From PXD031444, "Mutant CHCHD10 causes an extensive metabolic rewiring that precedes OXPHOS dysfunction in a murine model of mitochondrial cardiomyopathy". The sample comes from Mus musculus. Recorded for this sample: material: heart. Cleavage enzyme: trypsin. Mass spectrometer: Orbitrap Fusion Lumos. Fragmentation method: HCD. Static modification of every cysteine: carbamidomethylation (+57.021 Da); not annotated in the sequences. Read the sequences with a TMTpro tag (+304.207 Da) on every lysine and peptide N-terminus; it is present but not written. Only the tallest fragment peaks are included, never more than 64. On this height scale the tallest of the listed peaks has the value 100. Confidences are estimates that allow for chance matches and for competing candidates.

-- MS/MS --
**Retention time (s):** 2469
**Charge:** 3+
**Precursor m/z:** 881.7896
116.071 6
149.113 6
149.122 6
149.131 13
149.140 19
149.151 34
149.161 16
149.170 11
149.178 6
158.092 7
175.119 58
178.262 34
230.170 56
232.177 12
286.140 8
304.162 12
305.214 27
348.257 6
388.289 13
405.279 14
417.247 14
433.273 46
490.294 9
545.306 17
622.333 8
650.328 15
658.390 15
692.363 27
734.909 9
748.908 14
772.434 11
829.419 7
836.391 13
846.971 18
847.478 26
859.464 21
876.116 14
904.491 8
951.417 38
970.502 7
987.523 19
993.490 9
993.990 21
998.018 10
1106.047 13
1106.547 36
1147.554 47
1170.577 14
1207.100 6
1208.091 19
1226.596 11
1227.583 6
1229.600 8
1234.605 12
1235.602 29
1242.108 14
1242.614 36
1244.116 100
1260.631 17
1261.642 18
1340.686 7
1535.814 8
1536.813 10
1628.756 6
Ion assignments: y1-NH3+ 158.092; y1+ 175.119; y2+ 304.162; whole tag 305.214; a1+ 405.279; y3+ 417.247; b1+ 433.273; b2+ 490.294; y4+ 545.306; a3+ 622.333; b3+ 650.328; y5+ 658.390; b7++ 692.363; b8++ 748.908; y6+ 772.434; b5+ 836.391; y11++ 846.971; y11++ 13C 847.478; y7+ 859.464; precursor-NH3+++ 876.116; y12++ 904.491; b6+ 951.417; y8-NH3+ 970.502; y8+ 987.523; b12++ 993.490; b12++ 13C 993.990; y16++ 1106.047; y9+ 1147.554; y10+ 1260.631; y10+ 13C 1261.642
Hits: {"QGCGEDKICQSNLQLER": "very high"}
PTMs: only the fixed ones
Monoisotopic mass: 2642.3402 Da
Precursor error: +2.6 ppm
Explained intensity: 49%
Bonds covered: 15 of 16
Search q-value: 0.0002
Order taken from the database: G4-E5